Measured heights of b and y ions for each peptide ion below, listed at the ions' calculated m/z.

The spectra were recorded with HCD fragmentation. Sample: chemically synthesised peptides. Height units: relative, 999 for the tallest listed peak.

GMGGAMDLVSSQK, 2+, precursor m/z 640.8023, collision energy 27
147.113	60	y1+
189.069	230	b2+
246.091	100	b3+
275.171	40	y2+
303.112	50	b4+
362.203	130	y3+
374.149	130	b5+
449.235	490	y4+
454.231	40	y8++
489.750	20	y9++
505.190	50	b6+
518.261	10	y10++
546.771	70	y11++
548.304	240	y5+
612.292	50	y12++
620.217	30	b7+
661.388	230	y6+
733.301	40	b8+
776.415	579	y7+
832.369	40	b9+
907.455	699	y8+
919.401	10	b10+
978.492	210	y9+
1035.514	190	y10+
1092.535	999	y11+

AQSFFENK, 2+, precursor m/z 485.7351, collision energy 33
147.113	420	y1+
200.103	569	b2+
261.156	629	y2+
287.135	110	b3+
390.198	270	y3+
537.267	430	y4+
684.335	230	y5+
771.367	999	y6+

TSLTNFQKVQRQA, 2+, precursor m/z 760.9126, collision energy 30
189.087	370	b2+
302.171	230	b3+
374.215	609	y3+
403.219	330	b4+
502.273	999	y4+
502.785	150	y8++
517.262	110	b5+
559.807	440	y9++
601.342	989	y5+
610.331	839	y10++
652.359	350	b11++
664.330	250	b6+
666.873	839	y11++
710.389	450	y12++
716.389	589	b12++
729.437	839	y6+
857.495	939	y7+
1004.564	789	y8+
1019.552	220	b9+
1118.607	869	y9+
1147.611	120	b10+
1219.654	669	y10+

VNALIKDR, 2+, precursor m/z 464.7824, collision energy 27
175.119	290	y1+
214.119	599	b2+
266.166	20	y4++
285.156	569	b3+
290.146	90	y2+
322.708	100	y5++
358.227	519	y6++
398.240	150	b4+
415.248	999	y7++
418.241	410	y3+
511.324	20	b5+
531.325	839	y4+
644.409	579	y5+
715.446	939	y6+
754.446	60	b7+
829.489	320	y7+

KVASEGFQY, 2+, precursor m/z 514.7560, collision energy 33
182.081	999	y1+
228.171	40	b2+
258.145	20	b5++
286.656	20	b6++
299.208	130	b3+
310.140	100	y2+
360.190	30	b7++
386.240	50	b4+
515.282	350	b5+
572.304	859	b6+
719.372	589	b7+
847.431	250	b8+

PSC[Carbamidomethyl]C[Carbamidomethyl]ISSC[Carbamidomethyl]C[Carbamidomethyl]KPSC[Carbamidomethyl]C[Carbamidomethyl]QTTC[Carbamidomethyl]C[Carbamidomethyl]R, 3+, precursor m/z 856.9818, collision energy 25
175.119	20	y1+
185.092	90	b2+
345.123	100	b3+
505.153	160	b4+
596.228	40	y4+
618.237	180	b5+
665.244	240	y10++
697.276	60	y5+
705.269	40	b6+
729.291	100	y11++
809.307	70	y12++
825.334	80	y6+
889.322	100	y13++
932.838	310	y14++
936.835	40	b15++
976.354	999	y15++
985.365	100	y7+
1032.896	340	y16++
1112.363	40	b9+
1112.911	430	y17++
1145.396	30	y8+
1192.927	320	y18++
1232.427	70	y9+
1236.443	500	y19++
1240.458	80	b10+
1329.480	450	y10+

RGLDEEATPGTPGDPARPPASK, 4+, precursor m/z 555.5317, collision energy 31
147.113	80	y1+
234.145	50	y2+
327.214	20	b3+
350.667	50	b6++
364.865	60	y11+++
386.185	40	b7++
412.243	519	y8++
436.709	190	b8++
442.241	180	b4+
449.905	460	y14+++
469.756	20	y9++
483.588	50	y15+++
498.267	40	y10++
499.287	120	y5+
546.793	999	y11++
571.283	190	b5+
597.317	130	y12++
625.828	180	y13++
655.389	20	y6+
674.354	879	y14++
700.326	599	b6+
724.878	50	y15++
726.426	20	y7+
771.363	729	b7+
823.478	500	y8+
872.411	380	b8+
938.505	40	y9+
995.527	60	y10+
1026.485	20	b10+
1092.580	200	y11+
1250.649	20	y13+

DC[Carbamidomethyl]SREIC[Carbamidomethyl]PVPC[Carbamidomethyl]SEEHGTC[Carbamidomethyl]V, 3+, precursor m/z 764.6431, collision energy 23
276.065	20	b2+
278.117	30	y2+
436.186	10	y4+
461.181	340	b7++
509.708	290	b8++
559.242	450	b9++
573.245	30	y5+
588.226	869	y10++
648.241	10	b5+
686.287	60	y12++
702.288	20	y6+
761.325	160	b6+
766.302	40	y13++
831.330	30	y7+
918.362	50	y8+
921.355	569	b7+
1007.906	50	b17++
1008.932	20	y17++
1078.393	40	y9+
1087.922	20	b18++
1117.476	340	b9+
1175.446	999	y10+
1371.567	20	y12+

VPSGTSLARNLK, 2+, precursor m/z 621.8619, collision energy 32
147.113	50	y1+
197.128	70	b2+
260.197	10	y2+
284.160	20	b3+
341.182	10	b4+
480.285	40	y9++
492.267	10	b10++
523.801	90	y10++
530.341	20	y4+
548.809	30	b11++
572.328	999	y11++
601.378	60	y5+
714.462	40	y6+
801.494	100	y7+
902.542	40	y8+
959.563	110	y9+
1046.595	300	y10+
1096.611	20	b11+
1143.648	60	y11+

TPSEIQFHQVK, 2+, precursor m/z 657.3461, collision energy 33
147.113	240	y1+
199.108	480	b2+
246.181	220	y2+
286.140	150	b3+
374.240	230	y3+
415.182	400	b4+
450.259	80	y7++
470.730	90	b8++
511.299	450	y4+
514.780	60	y8++
528.266	110	b5+
534.759	270	b9++
558.296	280	y9++
584.293	60	b10++
606.822	999	y10++
656.325	80	b6+
658.367	480	y5+
786.426	509	y6+
803.393	60	b7+
899.510	440	y7+
940.452	80	b8+
1028.552	250	y8+
1068.511	70	b9+
1115.584	619	y9+
1167.579	40	b10+
1212.637	50	y10+

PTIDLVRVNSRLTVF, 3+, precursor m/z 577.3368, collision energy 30
166.086	60	y1+
199.108	170	b2+
265.155	10	y2+
312.192	10	b3+
427.219	30	b4+
546.320	20	y9++
595.854	40	y10++
652.396	180	y11++
709.909	380	y12++
766.451	829	y13++
782.962	30	b14++
795.472	20	b7+
816.975	999	y14++
935.531	10	y8+